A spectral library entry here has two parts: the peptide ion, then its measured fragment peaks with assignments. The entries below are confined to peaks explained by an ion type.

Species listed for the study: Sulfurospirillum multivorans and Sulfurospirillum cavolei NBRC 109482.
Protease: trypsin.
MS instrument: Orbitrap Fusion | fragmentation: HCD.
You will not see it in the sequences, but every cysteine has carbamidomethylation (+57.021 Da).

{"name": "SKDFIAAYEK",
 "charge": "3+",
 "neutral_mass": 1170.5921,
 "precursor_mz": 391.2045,
 "peak_list": [
  {"mz": 129.102, "intensity": 903, "ion": "y1-18"},
  {"mz": 130.086, "intensity": 421, "ion": "y1-17"},
  {"mz": 136.076, "intensity": 1000, "ion": "imm(Y)"},
  {"mz": 147.113, "intensity": 789, "ion": "y1"},
  {"mz": 207.113, "intensity": 296, "ion": "AY-28 internal"},
  {"mz": 216.134, "intensity": 204, "ion": "b2"},
  {"mz": 235.108, "intensity": 365, "ion": "AY internal"},
  {"mz": 258.145, "intensity": 652, "ion": "y2-18"},
  {"mz": 263.103, "intensity": 144, "ion": "DF internal"},
  {"mz": 265.118, "intensity": 207, "ion": "YE-28 internal"},
  {"mz": 276.155, "intensity": 467, "ion": "y2"},
  {"mz": 293.113, "intensity": 202, "ion": "YE internal"},
  {"mz": 306.145, "intensity": 184, "ion": "AAY internal"},
  {"mz": 313.151, "intensity": 216, "ion": "b3-18"},
  {"mz": 331.161, "intensity": 325, "ion": "b3"},
  {"mz": 439.219, "intensity": 590, "ion": "y3"},
  {"mz": 450.235, "intensity": 179, "ion": "a4"},
  {"mz": 478.230, "intensity": 584, "ion": "b4"},
  {"mz": 510.257, "intensity": 599, "ion": "y4"},
  {"mz": 581.294, "intensity": 680, "ion": "y5"}
]}
Confidence: 99%

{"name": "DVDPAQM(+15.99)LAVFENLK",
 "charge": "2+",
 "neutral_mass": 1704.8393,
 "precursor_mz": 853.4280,
 "peak_list": [
  {"mz": 129.102, "intensity": 67, "ion": "y1-18"},
  {"mz": 147.113, "intensity": 103, "ion": "y1"},
  {"mz": 169.097, "intensity": 99, "ion": "PA internal"},
  {"mz": 187.108, "intensity": 302, "ion": "a2"},
  {"mz": 213.087, "intensity": 70, "ion": "DP internal"},
  {"mz": 215.103, "intensity": 181, "ion": "b2"},
  {"mz": 260.197, "intensity": 73, "ion": "y2"},
  {"mz": 284.124, "intensity": 91, "ion": "DPA internal"},
  {"mz": 297.156, "intensity": 229, "ion": "PAQ internal"},
  {"mz": 330.130, "intensity": 126, "ion": "b3"},
  {"mz": 374.240, "intensity": 148, "ion": "y3"},
  {"mz": 412.183, "intensity": 84, "ion": "DPAQ internal"},
  {"mz": 427.182, "intensity": 72, "ion": "b4"},
  {"mz": 444.191, "intensity": 105, "ion": "PAQM(+15.99) internal"},
  {"mz": 503.283, "intensity": 164, "ion": "y4"},
  {"mz": 557.276, "intensity": 85, "ion": "PAQM(+15.99)L internal"},
  {"mz": 595.816, "intensity": 123, "ion": "y10-18(2+)"},
  {"mz": 604.822, "intensity": 61, "ion": "y10(2+)"},
  {"mz": 628.313, "intensity": 86, "ion": "PAQM(+15.99)LA internal"},
  {"mz": 650.352, "intensity": 465, "ion": "y5"},
  {"mz": 656.867, "intensity": 137, "ion": "y12-64(2+)"},
  {"mz": 680.354, "intensity": 122, "ion": "y12-17(2+)"},
  {"mz": 688.867, "intensity": 1000, "ion": "y12(2+)"},
  {"mz": 746.380, "intensity": 91, "ion": "y13(2+)"},
  {"mz": 749.420, "intensity": 277, "ion": "y6"},
  {"mz": 773.315, "intensity": 63, "ion": "b7"},
  {"mz": 820.458, "intensity": 399, "ion": "y7"},
  {"mz": 933.542, "intensity": 303, "ion": "y8"},
  {"mz": 1016.579, "intensity": 153, "ion": "y9-64"},
  {"mz": 1080.577, "intensity": 269, "ion": "y9"},
  {"mz": 1144.637, "intensity": 58, "ion": "y10-64"},
  {"mz": 1191.609, "intensity": 69, "ion": "y10-17"},
  {"mz": 1208.635, "intensity": 113, "ion": "y10"},
  {"mz": 1279.673, "intensity": 88, "ion": "y11"},
  {"mz": 1312.728, "intensity": 60, "ion": "y12-64"},
  {"mz": 1376.726, "intensity": 85, "ion": "y12"}
]}
Confidence: 99%

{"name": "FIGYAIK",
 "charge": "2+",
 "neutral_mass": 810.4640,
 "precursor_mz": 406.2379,
 "peak_list": [
  {"mz": 120.081, "intensity": 335, "ion": "imm(F)"},
  {"mz": 129.102, "intensity": 522, "ion": "y1-18"},
  {"mz": 130.086, "intensity": 277, "ion": "y1-17"},
  {"mz": 136.076, "intensity": 1000, "ion": "imm(Y)"},
  {"mz": 147.113, "intensity": 510, "ion": "y1"},
  {"mz": 233.165, "intensity": 849, "ion": "a2"},
  {"mz": 260.197, "intensity": 266, "ion": "y2"},
  {"mz": 292.129, "intensity": 818, "ion": "GYA internal"},
  {"mz": 331.234, "intensity": 162, "ion": "y3"},
  {"mz": 334.176, "intensity": 65, "ion": "IGY internal"},
  {"mz": 534.268, "intensity": 66, "ion": "b5-18"},
  {"mz": 551.319, "intensity": 667, "ion": "y5"},
  {"mz": 664.404, "intensity": 166, "ion": "y6"}
]}
Confidence: 99%